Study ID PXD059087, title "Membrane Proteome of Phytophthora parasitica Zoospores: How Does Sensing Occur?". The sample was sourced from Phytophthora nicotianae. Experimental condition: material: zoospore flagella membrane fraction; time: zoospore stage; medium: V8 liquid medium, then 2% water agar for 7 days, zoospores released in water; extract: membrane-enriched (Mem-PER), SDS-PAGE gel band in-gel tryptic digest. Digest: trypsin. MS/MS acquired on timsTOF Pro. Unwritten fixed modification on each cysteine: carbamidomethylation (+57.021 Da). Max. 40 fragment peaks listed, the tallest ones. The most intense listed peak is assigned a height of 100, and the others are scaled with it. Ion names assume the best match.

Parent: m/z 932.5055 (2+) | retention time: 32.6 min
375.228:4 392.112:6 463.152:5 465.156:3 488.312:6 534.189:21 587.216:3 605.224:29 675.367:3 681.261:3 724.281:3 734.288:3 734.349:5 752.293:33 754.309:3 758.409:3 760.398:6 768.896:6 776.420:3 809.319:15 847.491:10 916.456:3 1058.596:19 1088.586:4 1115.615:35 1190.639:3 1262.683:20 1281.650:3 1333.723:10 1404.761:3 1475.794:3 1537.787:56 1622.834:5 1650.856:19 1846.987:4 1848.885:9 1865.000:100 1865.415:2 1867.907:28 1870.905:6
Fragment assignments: 1088.586 -> y10; 768.896 -> y14^2; 675.367 -> b6; 776.420 -> b7 +T; 758.409 -> b7-H2O
Proposed sequence: LTLPSYTGVYNANVVPR [possible]
Measured neutral mass: 1862.996 Da